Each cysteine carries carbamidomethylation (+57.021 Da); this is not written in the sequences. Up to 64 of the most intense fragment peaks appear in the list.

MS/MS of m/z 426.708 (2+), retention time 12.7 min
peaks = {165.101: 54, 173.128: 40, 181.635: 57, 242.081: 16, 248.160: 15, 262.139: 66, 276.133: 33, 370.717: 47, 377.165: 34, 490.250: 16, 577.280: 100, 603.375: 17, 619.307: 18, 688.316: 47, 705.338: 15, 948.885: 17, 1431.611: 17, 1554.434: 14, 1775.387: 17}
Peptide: FQSLDDK, 0.99
Modifications: none; Formula: C37H57N9O14; Calculated mass: 851.4025 Da
Identified fragments: {"y5": 577.28, "y2": 262.14, "y6-NH3": 688.32, "y3": 377.17, "b2": 276.13, "y4": 490.25, "y6": 705.34}

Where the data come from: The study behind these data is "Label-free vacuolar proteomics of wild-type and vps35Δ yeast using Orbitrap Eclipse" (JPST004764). Biological source: Saccharomyces cerevisiae. Recorded for this sample: strain: BY4741; material: isolated vacuoles; genotype: wild type; time: stationary phase. enzyme=trypsin. Run on Orbitrap Eclipse, fragmented with HCD.